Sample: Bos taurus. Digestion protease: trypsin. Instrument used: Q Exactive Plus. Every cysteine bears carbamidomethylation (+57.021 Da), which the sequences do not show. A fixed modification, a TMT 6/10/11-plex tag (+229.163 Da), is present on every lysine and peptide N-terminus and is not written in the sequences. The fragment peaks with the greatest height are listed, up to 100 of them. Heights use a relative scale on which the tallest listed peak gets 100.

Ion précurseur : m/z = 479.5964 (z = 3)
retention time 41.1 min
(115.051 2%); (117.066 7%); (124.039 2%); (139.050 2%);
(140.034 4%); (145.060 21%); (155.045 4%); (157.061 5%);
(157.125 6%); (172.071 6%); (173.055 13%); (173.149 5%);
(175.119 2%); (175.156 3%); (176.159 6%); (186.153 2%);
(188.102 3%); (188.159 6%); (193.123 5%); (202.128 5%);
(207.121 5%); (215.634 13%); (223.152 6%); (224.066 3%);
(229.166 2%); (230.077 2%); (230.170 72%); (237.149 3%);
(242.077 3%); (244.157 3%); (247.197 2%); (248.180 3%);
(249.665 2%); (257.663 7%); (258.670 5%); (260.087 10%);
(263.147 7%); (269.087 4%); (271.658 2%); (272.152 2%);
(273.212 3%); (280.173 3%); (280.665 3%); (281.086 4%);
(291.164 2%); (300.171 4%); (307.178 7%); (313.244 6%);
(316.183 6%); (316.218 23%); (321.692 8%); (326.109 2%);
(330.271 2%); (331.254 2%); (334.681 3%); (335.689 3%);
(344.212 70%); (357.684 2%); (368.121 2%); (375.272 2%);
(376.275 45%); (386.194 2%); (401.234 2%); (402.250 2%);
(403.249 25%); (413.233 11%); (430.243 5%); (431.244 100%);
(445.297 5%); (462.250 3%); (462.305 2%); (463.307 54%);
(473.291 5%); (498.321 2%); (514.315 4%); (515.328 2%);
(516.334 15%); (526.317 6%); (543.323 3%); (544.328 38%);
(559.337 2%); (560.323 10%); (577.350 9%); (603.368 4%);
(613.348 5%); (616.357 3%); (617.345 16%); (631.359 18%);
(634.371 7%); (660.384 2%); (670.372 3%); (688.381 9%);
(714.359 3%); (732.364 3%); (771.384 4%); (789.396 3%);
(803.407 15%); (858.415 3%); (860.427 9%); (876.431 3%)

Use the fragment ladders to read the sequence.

Precursor (3+) at m/z 479.5964: neutral mass 1435.767 Da.

Here is the y series, read from the C-terminus and starting from water plus a proton (19.018):
y1 376.275: +357.257 = K(+229.16)
y2 463.307: +87.032 = S
y3 577.350: +114.043 = N
y4 634.371: +57.021 = G
Last y ion to whole peptide (MH+): 802.40 = unidentified residues

The b-ion series, read from the N-terminus, with a start of 1.007 (one proton):
b1 344.212: +343.205 = N with the terminal +229.16
b2 431.244: +87.032 = S
b3 544.328: +113.084 = L/I
b4 631.359: +87.031 = S
b5 688.381: +57.022 = G
b6 803.407: +115.026 = D
b7 860.427: +57.020 = G
Step from the final b ion to the whole peptide (MH+ - H2O): 558.34 = unidentified residues

The matching peptide is NSLSGDGNSK; 1435.767 Da is its calculated mass. The mass differences alone cannot distinguish L from I.

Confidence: 99%
Peaks accounted for:
117.066 int SG-CO
145.060 int SG
172.071 int GN
173.055 int GD
223.152 y2-H2O²⁺
230.077 int GDG
230.170 cleaved tag
242.077 int SGD-H2O
260.087 int SGD
280.173 y3-H2O²⁺
280.665 y3-NH3²⁺
316.218 a1
344.212 b1
376.275 y1
403.249 a2
413.233 b2-H2O
431.244 b2
445.297 y2-H2O
463.307 y2
516.334 a3
526.317 b3-H2O
544.328 b3
559.337 y3-H2O
560.323 y3-NH3
577.350 y3
603.368 a4
613.348 b4-H2O
616.357 y4-H2O
617.345 y4-NH3
631.359 b4
634.371 y4
660.384 a5
670.372 b5-H2O
688.381 b5
732.364 y5-NH3
789.396 y6-NH3
803.407 b6
860.427 b7
876.431 y7-NH3